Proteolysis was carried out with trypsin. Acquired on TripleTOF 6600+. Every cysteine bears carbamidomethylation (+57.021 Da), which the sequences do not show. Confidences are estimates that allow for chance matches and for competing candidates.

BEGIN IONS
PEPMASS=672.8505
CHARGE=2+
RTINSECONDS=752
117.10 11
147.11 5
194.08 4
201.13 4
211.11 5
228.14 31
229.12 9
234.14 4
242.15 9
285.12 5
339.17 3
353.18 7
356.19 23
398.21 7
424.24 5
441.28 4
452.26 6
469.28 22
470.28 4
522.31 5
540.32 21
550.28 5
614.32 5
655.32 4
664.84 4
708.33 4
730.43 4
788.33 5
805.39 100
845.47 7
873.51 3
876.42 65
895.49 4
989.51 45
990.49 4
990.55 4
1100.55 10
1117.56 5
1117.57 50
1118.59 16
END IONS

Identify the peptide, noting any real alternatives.
VQQLAPSCLNSK
Estimated probability: 0.99

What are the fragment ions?
y1 = 147.11, b2-NH3 = 211.11, b2 = 228.14, y2 = 234.14, int QL = 242.15, b3 = 356.19, a4 = 441.28, b4 = 469.28, b5-H2O = 522.31, b5 = 540.32, y10-H2O++ = 550.28, y6 = 708.33, y7 = 805.39, y8 = 876.42, y9 = 989.51, y10-NH3 = 1100.55, y10 = 1117.57

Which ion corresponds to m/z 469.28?
Peak at m/z 469.28, assigned b4: the first 4 residues (VQQL), charge 1+.

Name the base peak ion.
The peak at m/z 805.39 is y7: the last 7 residues (PSCLNSK), charge 1+.

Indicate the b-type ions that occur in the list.
b2, b3, b4 and b5.

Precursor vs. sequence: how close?
The m/z calculates to 672.8506, so the error is -0.2 ppm.